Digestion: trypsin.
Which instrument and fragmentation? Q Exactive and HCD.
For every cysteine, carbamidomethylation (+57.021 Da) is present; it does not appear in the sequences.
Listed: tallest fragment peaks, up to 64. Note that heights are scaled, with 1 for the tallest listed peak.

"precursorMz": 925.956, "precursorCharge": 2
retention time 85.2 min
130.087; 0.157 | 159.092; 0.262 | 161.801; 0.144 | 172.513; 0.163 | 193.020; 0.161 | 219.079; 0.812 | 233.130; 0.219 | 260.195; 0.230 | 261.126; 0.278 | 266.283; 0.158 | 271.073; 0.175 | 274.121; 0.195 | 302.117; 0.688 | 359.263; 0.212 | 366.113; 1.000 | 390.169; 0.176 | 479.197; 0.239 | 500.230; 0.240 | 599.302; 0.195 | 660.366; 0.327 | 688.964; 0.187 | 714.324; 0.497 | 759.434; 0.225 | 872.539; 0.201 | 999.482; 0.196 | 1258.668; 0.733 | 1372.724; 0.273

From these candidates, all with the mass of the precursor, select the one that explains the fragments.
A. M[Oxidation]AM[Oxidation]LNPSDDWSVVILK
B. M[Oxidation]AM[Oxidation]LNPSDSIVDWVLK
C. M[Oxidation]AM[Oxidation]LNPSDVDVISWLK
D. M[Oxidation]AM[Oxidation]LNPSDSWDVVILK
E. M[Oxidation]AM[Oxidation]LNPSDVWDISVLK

Answer: B
Counting the matched b and y ions gives 6 for A, 9 for B, 6 for C, 7 for D and 7 for E.

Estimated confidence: confident, 99%
Peak annotations: 130.087 y1-NH3, 159.092 immonium W, 219.079 b2, 233.130 internal M[Oxidation]L-CO, 260.195 y2, 261.126 internal M[Oxidation]L, 302.117 b3-CH4SO, 359.263 y3, 366.113 b3, 479.197 b4, 500.230 internal PSDSI, 599.302 internal PSDSIV, 660.366 y5, 759.434 y6, 1258.668 y11, 1372.724 y12